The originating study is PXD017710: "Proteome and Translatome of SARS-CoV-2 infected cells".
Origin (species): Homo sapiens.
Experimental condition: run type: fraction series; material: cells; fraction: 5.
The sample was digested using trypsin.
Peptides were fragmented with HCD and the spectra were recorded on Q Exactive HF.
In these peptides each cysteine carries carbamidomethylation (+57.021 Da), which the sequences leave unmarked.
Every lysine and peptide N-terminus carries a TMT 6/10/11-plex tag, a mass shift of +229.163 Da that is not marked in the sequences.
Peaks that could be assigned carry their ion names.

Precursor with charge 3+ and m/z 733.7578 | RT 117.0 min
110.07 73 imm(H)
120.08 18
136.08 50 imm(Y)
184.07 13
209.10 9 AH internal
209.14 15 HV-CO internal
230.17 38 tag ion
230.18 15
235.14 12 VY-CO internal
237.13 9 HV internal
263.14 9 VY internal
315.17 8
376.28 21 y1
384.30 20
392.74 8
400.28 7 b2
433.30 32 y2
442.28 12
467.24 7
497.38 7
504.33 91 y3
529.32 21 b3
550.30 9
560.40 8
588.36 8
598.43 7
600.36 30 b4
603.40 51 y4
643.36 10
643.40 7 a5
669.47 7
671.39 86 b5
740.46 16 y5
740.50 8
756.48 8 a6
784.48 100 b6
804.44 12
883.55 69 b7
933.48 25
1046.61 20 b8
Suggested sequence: GLEAALVYVENAHVAGK
Confidence: very high
Theoretical neutral mass: 2198.2465 Da; Backbone bonds with an ion: 12 of 16; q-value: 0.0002; Source protein: Cytoskeleton-associated protein 5 (CKAP5, Q14008); Position in protein: 68-84; Precursor neutral mass: 2198.252 Da; Residues whose order the peaks leave open: G1-L2, V9-A12